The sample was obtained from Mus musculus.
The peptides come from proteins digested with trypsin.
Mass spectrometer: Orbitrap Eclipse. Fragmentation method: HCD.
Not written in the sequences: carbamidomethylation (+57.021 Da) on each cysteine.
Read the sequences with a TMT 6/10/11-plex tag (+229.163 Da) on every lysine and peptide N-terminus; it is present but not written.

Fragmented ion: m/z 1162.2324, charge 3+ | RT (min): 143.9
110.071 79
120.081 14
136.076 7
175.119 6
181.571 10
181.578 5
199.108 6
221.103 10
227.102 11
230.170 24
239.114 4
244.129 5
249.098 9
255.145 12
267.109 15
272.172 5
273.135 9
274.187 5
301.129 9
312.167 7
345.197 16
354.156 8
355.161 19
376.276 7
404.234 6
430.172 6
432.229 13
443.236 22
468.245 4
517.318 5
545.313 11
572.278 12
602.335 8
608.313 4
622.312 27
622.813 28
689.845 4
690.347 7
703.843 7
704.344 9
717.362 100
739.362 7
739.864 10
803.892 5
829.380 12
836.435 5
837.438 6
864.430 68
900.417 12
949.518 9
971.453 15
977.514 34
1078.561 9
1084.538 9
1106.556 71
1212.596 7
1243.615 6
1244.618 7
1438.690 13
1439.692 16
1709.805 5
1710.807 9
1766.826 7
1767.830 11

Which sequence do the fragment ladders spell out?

The precursor appears at m/z 1162.2324 with charge 3+; its neutral mass is 3483.675 Da.

y ladder, starting at 19.018 for water plus a proton, read from the C-terminus:
y1 175.119: +156.101 = R
y2 272.172: +97.053 = P
y 443.236: +171.064 = a gap (could be G + N, in either order)
y 572.278: +129.042 = E
y 829.380: +257.102 = a gap (could be A + W, or C(+57.02) + P, or E + Q, in either order)
y 900.417: +71.037 = A
y 971.453: +71.036 = A
y 1084.538: +113.085 = L/I
y 1212.596: +128.058 = Q
y 1438.690: +226.094 = a gap (could be E + P, in either order)
y 1709.805: +271.115 = a gap (could be D + R, in either order)
y 1766.826: +57.021 = G
From the last y ion to the whole peptide (MH+): 1717.86 = an unread stretch

Beginning at a proton (1.007), read the b ions from the N-terminus:
b1 345.197: +344.190 = D with the terminal +229.16
b2 432.229: +87.032 = S
b3 545.313: +113.084 = L/I
b4 602.335: +57.022 = G
b5 717.362: +115.027 = D
b6 864.430: +147.068 = F
b7 977.514: +113.084 = L/I
b8 1106.556: +129.042 = E
b9 1243.615: +137.059 = H

The complement of y 1766.826 lies 475.25 from b 1243.615: an unread stretch

What the steps support is DSLGDFLEH[475.25 Da]G[271.115 Da][226.094 Da]QLAA[257.102 Da]E[171.064 Da]PR; they leave the rest open. Any L could be I.

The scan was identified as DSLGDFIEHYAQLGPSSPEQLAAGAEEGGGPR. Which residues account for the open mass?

Gap 475.25 -> YAQL (475.243)
Gap 271.115 -> PSS (271.117)
Gap 226.094 -> PE (226.095)
Gap 257.102 -> GAE (257.101)
Gap 171.064 -> GGG (171.064)
Whole peptide: calculated 3483.675 Da, measured 3483.675.

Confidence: almost certain
Identified fragments: 175.119 y1, 272.172 y2, 443.236 y5, 572.278 y6, 829.380 y9, 900.417 y10, 971.453 y11, 1084.538 y12, 1212.596 y13, 1438.690 y15, 1709.805 y18, 1766.826 y19, 345.197 b1, 432.229 b2, 545.313 b3, 602.335 b4, 717.362 b5, 864.430 b6, 977.514 b7, 1106.556 b8, 1243.615 b9, 622.312 b9^2, 703.843 b10^2, 739.362 b11^2, 255.145 y2-17, 312.167 y3-17, 404.234 a2, 517.318 a3, 836.435 a6, 949.518 a7, 1078.561 a8, 199.108 PE-28 internal, 227.102 PE internal, 239.114 EH-28 internal, 249.098 EH-18 internal, 267.109 EH internal, 273.135 HY-28 internal, 301.129 HY internal, 355.161 PEQ internal, 430.172 EHY internal, 468.245 PEQL internal, 110.071 imm H, 120.081 imm F, 136.076 imm Y, 230.170 tag ion, 622.813 b9^2 iso1, 704.344 b10^2 iso1, 739.864 b11^2 iso1, 1244.618 b9 iso1, 1439.692 y15 iso1, 1710.807 y18 iso1, 1767.830 y19 iso1